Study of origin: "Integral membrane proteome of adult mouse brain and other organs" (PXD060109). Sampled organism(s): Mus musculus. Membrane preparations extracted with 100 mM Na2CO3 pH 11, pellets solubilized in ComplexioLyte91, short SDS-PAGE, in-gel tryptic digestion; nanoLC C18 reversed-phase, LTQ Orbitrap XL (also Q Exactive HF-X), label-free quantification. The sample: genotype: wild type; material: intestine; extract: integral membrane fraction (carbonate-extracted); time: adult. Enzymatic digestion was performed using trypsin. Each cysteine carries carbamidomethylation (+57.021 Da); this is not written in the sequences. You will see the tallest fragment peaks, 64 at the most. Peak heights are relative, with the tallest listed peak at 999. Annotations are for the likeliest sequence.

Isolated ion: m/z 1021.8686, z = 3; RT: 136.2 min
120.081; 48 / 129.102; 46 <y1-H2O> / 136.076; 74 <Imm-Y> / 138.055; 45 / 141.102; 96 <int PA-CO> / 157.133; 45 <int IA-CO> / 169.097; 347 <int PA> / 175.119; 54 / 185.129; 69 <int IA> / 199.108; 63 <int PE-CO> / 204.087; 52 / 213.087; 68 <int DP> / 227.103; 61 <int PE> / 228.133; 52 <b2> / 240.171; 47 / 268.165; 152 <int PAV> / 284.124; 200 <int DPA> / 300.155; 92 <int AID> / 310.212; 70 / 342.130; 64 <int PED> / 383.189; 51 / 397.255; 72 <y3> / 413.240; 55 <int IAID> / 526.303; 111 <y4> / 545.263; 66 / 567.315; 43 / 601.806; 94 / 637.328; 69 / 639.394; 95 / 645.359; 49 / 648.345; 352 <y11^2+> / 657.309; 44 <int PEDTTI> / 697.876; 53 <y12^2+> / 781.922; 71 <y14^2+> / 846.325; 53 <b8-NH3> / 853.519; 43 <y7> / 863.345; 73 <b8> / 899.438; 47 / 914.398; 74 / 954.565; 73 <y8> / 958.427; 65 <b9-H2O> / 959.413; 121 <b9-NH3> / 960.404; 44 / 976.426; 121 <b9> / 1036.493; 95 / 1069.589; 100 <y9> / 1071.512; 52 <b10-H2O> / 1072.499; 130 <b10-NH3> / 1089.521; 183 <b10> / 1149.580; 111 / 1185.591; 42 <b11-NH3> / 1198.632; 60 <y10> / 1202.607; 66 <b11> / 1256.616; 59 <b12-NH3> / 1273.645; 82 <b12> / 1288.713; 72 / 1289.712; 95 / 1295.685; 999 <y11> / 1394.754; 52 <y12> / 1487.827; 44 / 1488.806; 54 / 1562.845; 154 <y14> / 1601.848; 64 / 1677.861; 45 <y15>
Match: LNGNGYEDIIIAIDPAVPEDTTIIEHIK
Match confidence: secure
Also possible: none in contention
PTMs: none
Monoisotopic mass: 3062.5812 Da
Precursor mass error: +0.9 ppm
Share of listed intensity explained: 76%
Bond coverage: 16 of 27
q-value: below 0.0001
Protein's organism: Mus musculus
Order not fixed by the main ion series: L1-N2, G3-D8, P15-A16, T22-I24, H26-K28